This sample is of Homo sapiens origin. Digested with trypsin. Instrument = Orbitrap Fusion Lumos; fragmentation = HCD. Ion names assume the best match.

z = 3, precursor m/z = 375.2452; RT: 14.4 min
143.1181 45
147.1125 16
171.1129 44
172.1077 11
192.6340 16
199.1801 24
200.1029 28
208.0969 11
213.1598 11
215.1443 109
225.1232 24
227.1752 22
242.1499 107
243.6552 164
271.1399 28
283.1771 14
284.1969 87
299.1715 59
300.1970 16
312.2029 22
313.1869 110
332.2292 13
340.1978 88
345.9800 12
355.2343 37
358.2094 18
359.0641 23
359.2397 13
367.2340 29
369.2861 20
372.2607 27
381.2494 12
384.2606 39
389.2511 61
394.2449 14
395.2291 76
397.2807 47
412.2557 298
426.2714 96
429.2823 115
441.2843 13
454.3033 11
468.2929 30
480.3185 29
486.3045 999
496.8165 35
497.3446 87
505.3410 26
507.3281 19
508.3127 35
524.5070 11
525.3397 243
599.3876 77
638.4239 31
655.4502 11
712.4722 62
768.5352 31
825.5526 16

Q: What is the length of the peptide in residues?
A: It has 9 residues.

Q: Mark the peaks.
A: 147.1125 (y1), 389.2511 (y2), 486.3045 (y3), 243.6552 (y3++), 599.3876 (y4), 300.1970 (y4++), 712.4722 (y5), 242.1499 (b2), 313.1869 (b3), 412.2557 (b4), 525.3397 (b5), 638.4239 (b6), 468.2929 (y3-H2O), 225.1232 (b2-NH3), 394.2449 (b4-H2O), 395.2291 (b4-NH3), 507.3281 (b5-H2O), 508.3127 (b5-NH3), 384.2606 (a4), 497.3446 (a5), 143.1181 (internal AV-CO), 171.1129 (internal AV), 172.1077 (internal QA-CO), 199.1801 (internal LL-CO), 200.1029 (internal QA), 213.1598 (internal VL), 227.1752 (internal LL), 284.1969 (internal AVL), 299.1715 (internal QAV), 312.2029 (internal PK[+114.0429]-CO), 340.1978 (internal PK[+114.0429]), 397.2807 (internal AVLL)

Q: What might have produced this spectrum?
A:
  IQAVLLPK[+114.0429]K (prob. 95%)

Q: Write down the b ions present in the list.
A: b2, b3, b4, b5 and b6.

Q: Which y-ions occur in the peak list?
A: y1, y2, y3, y4 and y5.